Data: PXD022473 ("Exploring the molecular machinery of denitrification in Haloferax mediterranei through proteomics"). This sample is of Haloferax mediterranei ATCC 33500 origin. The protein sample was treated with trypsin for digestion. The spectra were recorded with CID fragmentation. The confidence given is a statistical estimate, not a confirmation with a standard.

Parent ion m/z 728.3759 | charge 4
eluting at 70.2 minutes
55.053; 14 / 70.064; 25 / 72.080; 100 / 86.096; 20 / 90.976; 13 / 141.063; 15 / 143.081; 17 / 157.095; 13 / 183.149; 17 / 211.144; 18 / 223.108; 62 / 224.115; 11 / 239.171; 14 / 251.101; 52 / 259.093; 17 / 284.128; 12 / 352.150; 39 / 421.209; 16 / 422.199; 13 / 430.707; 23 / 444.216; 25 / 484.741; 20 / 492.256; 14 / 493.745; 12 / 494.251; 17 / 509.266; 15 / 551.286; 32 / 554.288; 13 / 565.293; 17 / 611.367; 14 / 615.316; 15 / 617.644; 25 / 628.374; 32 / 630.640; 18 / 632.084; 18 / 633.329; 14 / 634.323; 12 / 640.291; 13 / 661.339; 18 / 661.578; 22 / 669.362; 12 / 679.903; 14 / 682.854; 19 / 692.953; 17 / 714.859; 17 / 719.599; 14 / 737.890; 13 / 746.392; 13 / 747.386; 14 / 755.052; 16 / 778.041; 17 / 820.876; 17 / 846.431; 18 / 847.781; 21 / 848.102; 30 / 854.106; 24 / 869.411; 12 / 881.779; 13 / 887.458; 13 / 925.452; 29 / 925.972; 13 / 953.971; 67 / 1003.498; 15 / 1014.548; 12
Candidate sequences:
1. SYTPLAGGGTVGGTAEQYVSEEKPSGVIR (confidence 90%)
Modified residues: none
Monoisotopic mass: 2909.4407 Da
Precursor mass error: +11.6 ppm
Explained intensity: 48%
Bonds covered: 11 of 28
Precursor neutral mass: 2909.474 Da
Residues the ladder does not order: S1-Y2, P4-A6, G7-T10, G13-T14, A15-E16, Q17-V19, E21-K23, P24-R29
Peak assignments:
  70.06 Imm-P
  72.08 Imm-V
  86.10 Imm-L/I
  157.10 int VG
  183.15 int PL-28
  211.14 int PL
  223.11 a(2)
  251.10 b(2)
  259.09 int EE
  352.15 b(3)
  551.29 y(10)(2+)
  615.32 b(6)-18
  628.37 y(6)
  633.33 b(6)
  737.89 y(13)-17(2+)
  746.39 y(13)(2+)
  846.43 y(15)(2+)
  887.46 y(27)(3+)
  925.45 y(17)(2+)
  953.97 y(18)(2+)
  1003.50 y(19)(2+)
  1014.55 y(9)